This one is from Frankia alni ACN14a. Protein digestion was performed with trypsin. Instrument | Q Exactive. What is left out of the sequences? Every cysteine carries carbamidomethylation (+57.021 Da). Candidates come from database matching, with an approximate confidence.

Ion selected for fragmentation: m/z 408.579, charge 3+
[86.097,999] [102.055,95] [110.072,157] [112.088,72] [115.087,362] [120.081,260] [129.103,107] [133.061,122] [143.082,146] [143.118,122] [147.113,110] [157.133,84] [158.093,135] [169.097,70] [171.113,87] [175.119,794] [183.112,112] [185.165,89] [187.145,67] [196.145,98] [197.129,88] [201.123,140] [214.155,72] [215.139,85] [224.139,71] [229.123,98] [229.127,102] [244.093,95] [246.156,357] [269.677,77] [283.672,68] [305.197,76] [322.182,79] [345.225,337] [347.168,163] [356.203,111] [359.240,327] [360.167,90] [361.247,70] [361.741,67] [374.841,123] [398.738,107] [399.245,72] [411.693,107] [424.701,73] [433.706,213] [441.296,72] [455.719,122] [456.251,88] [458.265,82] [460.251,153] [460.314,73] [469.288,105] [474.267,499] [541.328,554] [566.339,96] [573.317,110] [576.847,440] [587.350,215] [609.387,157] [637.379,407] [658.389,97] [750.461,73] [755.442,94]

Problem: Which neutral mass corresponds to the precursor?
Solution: First m/z − 1.00728, then × 3: 1222.715 Da.

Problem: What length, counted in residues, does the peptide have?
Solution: Length: 12 residues.

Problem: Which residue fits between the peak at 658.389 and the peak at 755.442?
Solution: The step is 97.053; proline (P) has residue mass 97.053 and matches it.

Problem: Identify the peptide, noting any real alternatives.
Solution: AAGRLPALEVAR [99%]

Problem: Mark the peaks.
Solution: 86.097 (immonium L/I) | 102.055 (immonium E) | 112.088 (immonium R-NH3) | 115.087 (a2) | 143.082 (b2) | 143.118 (int VA-CO) | 158.093 (y1-NH3) | 169.097 (int PA) | 171.113 (int VA) | 175.119 (y1) | 229.123 (y4-NH3++) | 229.127 (y2-NH3) | 246.156 (y2) | 283.672 (b6++) | 345.225 (y3) | 356.203 (b4) | 441.296 (a5) | 469.288 (b5) | 474.267 (y4) | 541.328 (y10++) | 566.339 (b6) | 576.847 (y11++) | 587.350 (y5) | 609.387 (a7) | 637.379 (b7) | 658.389 (y6) | 750.461 (b8) | 755.442 (y7)